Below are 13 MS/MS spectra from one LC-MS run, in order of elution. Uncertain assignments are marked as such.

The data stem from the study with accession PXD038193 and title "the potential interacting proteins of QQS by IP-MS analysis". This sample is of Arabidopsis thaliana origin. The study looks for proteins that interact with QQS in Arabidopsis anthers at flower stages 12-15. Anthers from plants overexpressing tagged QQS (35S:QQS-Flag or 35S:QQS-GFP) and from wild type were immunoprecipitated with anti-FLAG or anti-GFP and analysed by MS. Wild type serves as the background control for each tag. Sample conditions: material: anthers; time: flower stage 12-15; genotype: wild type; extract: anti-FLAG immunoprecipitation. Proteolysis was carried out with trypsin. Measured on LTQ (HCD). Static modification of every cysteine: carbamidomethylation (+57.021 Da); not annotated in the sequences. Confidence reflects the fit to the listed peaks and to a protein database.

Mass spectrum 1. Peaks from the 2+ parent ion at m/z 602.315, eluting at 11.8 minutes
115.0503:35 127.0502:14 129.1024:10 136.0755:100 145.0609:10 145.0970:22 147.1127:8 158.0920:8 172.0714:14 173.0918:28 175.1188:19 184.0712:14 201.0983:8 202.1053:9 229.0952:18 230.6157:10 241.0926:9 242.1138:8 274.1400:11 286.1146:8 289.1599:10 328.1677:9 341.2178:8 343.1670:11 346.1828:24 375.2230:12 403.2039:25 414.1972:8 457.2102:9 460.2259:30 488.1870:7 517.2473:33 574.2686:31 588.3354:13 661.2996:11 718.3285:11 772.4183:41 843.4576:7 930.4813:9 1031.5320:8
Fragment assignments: y1 +K at 147.1127 | y5 at 588.3354 | y8 +DIN at 930.4813 | y9 +T at 1031.5320 | b2 +TA at 173.0918 | b3 +T at 274.1400 | y1-H2O at 129.1024 | a2 at 145.0970
Best hit: TATDINEAQLK (more likely than not)

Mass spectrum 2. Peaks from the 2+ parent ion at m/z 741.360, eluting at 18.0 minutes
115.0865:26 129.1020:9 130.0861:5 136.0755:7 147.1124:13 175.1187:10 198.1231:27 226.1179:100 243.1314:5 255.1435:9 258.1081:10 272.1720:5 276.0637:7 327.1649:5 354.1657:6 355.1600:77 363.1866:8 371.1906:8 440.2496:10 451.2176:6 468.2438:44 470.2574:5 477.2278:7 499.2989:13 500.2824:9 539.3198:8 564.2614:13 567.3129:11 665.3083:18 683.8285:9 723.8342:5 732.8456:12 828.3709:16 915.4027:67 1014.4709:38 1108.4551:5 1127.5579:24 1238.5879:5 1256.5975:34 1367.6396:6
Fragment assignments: y1 +K at 147.1124 | y3 +SE at 363.1866 | y4 +N at 477.2278 | y5 +S at 564.2614 | y6 +T at 665.3083 | y7 +Y at 828.3709 | y8 +S at 915.4027 | y9 +V at 1014.4709 | y10 +L at 1127.5579 | y11 +E at 1256.5975 | b2 +PQ at 226.1179 | b3 +E at 355.1600 | b4 +L at 468.2438 | b5 +V at 567.3129 | y1-H2O at 129.1020 | y1-NH3 at 130.0861 | y11-H2O at 1238.5879 | y12-NH3 at 1367.6396 | y12-H2O^2+ at 683.8285 | b4-NH3 at 451.2176 | a2 at 198.1231 | a3 at 327.1649 | a4 at 440.2496 | a5 at 539.3198 | prec-NH3^2+ at 732.8456 | int(EL) at 243.1314 | int(QE) at 258.1081 | int(QEL) at 371.1906 | int(QELV) at 470.2574 | imm. Y at 136.0755
Best hit: PQELVSYTSNSEK (almost certain)

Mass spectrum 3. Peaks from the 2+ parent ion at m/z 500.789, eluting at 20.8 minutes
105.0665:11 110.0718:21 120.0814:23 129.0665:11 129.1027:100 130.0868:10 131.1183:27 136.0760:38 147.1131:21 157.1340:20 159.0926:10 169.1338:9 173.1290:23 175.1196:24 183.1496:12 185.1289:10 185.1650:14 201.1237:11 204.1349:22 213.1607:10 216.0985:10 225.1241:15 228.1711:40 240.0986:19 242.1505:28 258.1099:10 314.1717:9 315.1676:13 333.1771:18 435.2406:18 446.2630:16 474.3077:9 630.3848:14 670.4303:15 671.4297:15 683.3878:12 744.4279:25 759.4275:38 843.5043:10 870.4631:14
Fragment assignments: y1 +K at 147.1131 | y2 +G at 204.1349 | y3 +E at 333.1771 | y4 +L at 446.2630 | y6 +AL at 630.3848 | y7 +E at 759.4275 | b2 +IQ at 242.1505 | y1-H2O at 129.1027 | y1-NH3 at 130.0868 | y3-H2O at 315.1676 | y8-NH3 at 870.4631 | y8-H2O^2+ at 435.2406 | b2-NH3 at 225.1241 | int(EAL) at 314.1717
Best hit: IQEALLEGK (almost certain)

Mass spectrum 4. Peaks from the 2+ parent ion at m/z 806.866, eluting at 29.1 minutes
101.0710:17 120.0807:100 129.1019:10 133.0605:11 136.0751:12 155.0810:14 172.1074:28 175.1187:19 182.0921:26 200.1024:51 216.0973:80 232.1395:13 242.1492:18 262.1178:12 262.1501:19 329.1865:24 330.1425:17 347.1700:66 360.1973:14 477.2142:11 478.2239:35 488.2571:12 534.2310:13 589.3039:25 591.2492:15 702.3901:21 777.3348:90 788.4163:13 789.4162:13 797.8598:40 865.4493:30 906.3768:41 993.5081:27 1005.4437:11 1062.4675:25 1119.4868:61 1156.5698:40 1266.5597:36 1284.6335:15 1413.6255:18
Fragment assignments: y1 +R at 175.1187 | y2 +S at 262.1501 | y4 +SE at 478.2239 | y7 +PSD at 777.3348 | y8 +E at 906.3768 | y9 +V at 1005.4437 | y10 +G at 1062.4675 | y11 +G at 1119.4868 | y12 +F at 1266.5597 | y13 +F at 1413.6255 | b2 +QA at 200.1024 | b3 +F at 347.1700 | b2-H2O at 182.0921 | b3-NH3 at 330.1425 | b4-NH3 at 477.2142 | b5-NH3 at 534.2310 | b6-NH3 at 591.2492 | a1 at 101.0710 | a2 at 172.1074 | prec-H2O^2+ at 797.8598 | int(FGG) at 262.1178 | imm. F at 120.0807
Best hit: QAFFGGVEPSDSESR (almost certain)

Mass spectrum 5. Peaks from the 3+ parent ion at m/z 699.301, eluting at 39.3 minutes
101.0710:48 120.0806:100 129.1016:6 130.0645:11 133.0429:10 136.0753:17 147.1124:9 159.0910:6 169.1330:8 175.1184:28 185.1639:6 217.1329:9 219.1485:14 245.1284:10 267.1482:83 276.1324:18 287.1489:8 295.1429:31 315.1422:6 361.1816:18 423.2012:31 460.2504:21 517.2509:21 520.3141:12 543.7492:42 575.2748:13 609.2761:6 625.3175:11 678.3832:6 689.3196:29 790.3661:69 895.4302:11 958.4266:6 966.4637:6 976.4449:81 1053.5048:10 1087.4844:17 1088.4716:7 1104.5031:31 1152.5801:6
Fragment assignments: y1 +K at 147.1124 | y4 +PLY at 520.3141 | y6 +GT at 678.3832 | y8 +GC at 895.4302 | y9 +A at 966.4637 | y1-H2O at 129.1016 | a2 at 219.1485 | imm. F at 120.0806 | imm. C(cam) at 133.0429 | imm. Y at 136.0753
Best hit: VFDDGIYCCAGCGTPLYK (more likely than not)

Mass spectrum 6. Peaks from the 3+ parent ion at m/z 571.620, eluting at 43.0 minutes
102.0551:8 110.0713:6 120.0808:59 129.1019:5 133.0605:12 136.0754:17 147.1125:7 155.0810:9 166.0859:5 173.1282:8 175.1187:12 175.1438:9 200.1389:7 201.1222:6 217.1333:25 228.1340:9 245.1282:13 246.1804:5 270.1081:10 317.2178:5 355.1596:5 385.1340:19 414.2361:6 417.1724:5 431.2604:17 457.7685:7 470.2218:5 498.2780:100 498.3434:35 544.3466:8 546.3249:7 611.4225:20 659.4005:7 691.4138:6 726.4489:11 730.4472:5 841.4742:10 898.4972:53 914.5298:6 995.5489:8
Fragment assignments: y1 +K at 147.1125 | y5 at 546.3249 | y6 +L at 659.4005 | y7 +A at 730.4472 | y1-H2O at 129.1019 | y8-H2O at 841.4742 | a1 at 102.0551 | imm. Y at 136.0754
Best hit: EEYSSIGSEALTNALK via the M+1 peak (highly likely)

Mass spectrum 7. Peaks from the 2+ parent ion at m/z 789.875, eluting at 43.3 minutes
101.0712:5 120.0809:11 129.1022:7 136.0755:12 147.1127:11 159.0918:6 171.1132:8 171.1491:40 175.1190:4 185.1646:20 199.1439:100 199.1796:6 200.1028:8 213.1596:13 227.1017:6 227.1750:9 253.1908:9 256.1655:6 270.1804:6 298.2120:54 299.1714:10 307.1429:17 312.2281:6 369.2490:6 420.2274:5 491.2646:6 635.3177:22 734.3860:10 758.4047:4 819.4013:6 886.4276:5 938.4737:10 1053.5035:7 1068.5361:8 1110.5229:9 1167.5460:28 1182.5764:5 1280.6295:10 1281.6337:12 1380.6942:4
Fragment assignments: y1 +R at 175.1190 | y7 at 819.4013 | b2 +VA at 171.1132
Best hit: VAMSEELGVDMEIR (about even)

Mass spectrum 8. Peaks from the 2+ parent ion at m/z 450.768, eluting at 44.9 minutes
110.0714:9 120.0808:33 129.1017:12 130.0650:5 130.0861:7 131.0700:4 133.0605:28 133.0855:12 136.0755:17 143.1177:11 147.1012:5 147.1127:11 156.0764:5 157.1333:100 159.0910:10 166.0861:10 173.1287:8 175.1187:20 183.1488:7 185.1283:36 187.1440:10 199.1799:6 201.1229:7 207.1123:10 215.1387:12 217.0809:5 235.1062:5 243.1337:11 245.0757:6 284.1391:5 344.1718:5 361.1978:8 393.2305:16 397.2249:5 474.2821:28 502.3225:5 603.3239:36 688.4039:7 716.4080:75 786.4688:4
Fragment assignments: y1 +R at 175.1187 | y2 +W at 361.1978 | y3 +L at 474.2821 | y4 +E at 603.3239 | y5 +L at 716.4080 | b2 +AI at 185.1283 | y2-NH3 at 344.1718 | a2 at 157.1333 | int(LE-CO) at 215.1387 | int(LE) at 243.1337 | imm. W at 159.0910
Best hit: AILELWR (almost certain)

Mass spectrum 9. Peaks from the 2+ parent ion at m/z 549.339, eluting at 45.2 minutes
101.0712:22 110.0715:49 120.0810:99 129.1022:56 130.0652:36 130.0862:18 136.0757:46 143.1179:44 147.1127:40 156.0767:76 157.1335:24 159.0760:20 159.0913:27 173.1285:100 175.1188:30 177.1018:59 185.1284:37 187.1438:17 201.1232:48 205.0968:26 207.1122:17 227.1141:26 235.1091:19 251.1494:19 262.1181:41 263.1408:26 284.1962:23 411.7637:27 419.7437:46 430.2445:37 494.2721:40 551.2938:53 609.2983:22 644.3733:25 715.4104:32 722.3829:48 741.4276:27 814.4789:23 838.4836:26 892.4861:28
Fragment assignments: y1 +R at 175.1188 | y6 at 644.3733 | y7 +A at 715.4104 | y8 +V at 814.4789 | b2 +AL at 185.1284 | b3 +V at 284.1962 | a2 at 157.1335
Best hit: ALVVAAVLEGR (highly likely)

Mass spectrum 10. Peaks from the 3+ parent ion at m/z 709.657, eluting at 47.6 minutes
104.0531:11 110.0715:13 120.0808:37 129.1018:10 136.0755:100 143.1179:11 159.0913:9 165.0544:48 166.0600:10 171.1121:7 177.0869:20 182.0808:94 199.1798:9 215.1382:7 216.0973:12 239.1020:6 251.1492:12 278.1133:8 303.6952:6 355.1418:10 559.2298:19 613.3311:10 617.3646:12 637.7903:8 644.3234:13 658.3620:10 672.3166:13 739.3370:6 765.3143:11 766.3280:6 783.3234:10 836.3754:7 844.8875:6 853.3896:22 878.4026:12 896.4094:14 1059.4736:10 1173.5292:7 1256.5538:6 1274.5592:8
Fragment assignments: y1 +Y at 182.0808 | y7 at 853.3896 | b2 +IH at 251.1492 | b7 at 783.3234 | b8 +L at 896.4094 | b9 +Y at 1059.4736 | b10 +N at 1173.5292 | b11 +T at 1274.5592 | b11^2+ at 637.7903 | b7-H2O at 765.3143 | b8-H2O at 878.4026 | b11-H2O at 1256.5538 | int(GI-CO) at 143.1179 | int(GI) at 171.1121 | int(NT) at 216.0973 | int(YN) at 278.1133 | int(PPC) at 355.1418 | int(PPCFG) at 559.2298 | int(PPCFGI) at 672.3166 | imm. H at 110.0715 | imm. F at 120.0808 | imm. Y at 136.0755
Best hit: IHDENSSLYNTPPCFGIY (highly likely)

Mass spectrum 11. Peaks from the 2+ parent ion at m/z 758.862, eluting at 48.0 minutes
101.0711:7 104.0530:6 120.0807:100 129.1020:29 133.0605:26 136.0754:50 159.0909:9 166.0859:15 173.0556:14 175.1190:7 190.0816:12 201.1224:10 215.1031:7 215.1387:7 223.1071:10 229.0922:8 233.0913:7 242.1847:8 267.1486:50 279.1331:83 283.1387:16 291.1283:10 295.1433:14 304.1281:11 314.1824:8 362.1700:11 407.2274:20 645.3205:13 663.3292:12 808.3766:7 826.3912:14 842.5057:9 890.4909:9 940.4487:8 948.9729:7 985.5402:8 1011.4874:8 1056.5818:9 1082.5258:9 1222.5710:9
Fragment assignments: y2 +PY at 279.1331 | y3 +K at 407.2274 | y10 at 1222.5710 | b2 +FF at 295.1433 | a2 at 267.1486 | int(LK) at 242.1847 | imm. F at 120.0807 | imm. Y at 136.0754 | imm. W at 159.0909
Best hit: FFSENEGWLKPY (less likely)

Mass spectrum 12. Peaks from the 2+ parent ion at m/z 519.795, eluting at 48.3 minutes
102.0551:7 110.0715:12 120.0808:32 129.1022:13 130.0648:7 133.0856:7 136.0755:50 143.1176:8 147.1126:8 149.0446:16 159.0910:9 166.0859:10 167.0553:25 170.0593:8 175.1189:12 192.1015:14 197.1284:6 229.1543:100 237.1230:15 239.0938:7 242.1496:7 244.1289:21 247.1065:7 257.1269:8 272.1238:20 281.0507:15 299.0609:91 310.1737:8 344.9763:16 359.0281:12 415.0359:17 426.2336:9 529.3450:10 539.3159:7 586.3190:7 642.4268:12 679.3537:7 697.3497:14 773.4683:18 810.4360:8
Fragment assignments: y1 +R at 175.1189 | y4 +QLL at 529.3450 | y5 +L at 642.4268 | y6 +M at 773.4683 | b2-H2O at 247.1065 | a2 at 237.1230 | imm. Y at 136.0755
Best hit: YTMLQLLR via the M+1 peak (highly likely)

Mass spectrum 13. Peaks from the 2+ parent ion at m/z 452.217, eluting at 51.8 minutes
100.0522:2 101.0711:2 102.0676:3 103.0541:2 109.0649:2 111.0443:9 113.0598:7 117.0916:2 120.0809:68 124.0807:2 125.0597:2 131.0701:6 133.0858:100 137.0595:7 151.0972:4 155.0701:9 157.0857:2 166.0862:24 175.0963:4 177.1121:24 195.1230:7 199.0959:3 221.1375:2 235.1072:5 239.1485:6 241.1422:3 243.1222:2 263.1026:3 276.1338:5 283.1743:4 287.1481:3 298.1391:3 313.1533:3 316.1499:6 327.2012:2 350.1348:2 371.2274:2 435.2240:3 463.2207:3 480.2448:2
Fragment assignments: y1 +F at 166.0862 | y2 +F at 313.1533 | b3 +LSD at 316.1499 | b4 +F at 463.2207 | b3-H2O at 298.1391 | a4 at 435.2240 | int(SDF) at 350.1348 | imm. Q at 101.0711 | imm. F at 120.0809
Best hit: LSDFQFF (more likely than not)